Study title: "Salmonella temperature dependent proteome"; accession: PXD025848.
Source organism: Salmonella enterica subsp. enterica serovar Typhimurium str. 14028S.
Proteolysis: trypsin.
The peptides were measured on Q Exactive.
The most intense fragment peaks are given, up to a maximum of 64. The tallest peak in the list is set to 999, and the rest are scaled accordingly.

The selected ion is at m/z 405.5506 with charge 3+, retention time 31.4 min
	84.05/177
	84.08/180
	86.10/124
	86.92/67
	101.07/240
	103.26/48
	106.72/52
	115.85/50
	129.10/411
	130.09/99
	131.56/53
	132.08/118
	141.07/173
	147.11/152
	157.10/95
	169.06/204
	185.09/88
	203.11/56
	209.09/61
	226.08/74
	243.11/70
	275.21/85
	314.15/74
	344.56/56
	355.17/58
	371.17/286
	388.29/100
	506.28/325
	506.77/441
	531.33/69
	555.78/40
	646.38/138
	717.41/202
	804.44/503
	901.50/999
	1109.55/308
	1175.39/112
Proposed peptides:
- ANQPSAEELKK [very high, 99%]
Elemental formula: C51H87N15O19; Calculated monoisotopic mass: 1213.6303 Da; Share of listed intensity explained: 74%; Bond coverage: 7 of 10; Measured neutral mass: 1213.630 Da; Order taken from the database: A1-Q3
Annotation:
84.05	imm(E-H2O)
84.08	imm(K-NH3)
86.10	imm(L/I)
101.07	imm(Q)
129.10	y1-H2O
130.09	y1-NH3
147.11	y1
157.10	internal PS-CO
169.06	b2-NH3
185.09	internal PS
243.11	internal NQ
275.21	y2
314.15	b3
388.29	y3
506.28	y9-H2O²⁺
506.77	y9-NH3²⁺
646.38	y5
717.41	y6
804.44	y7
901.50	y8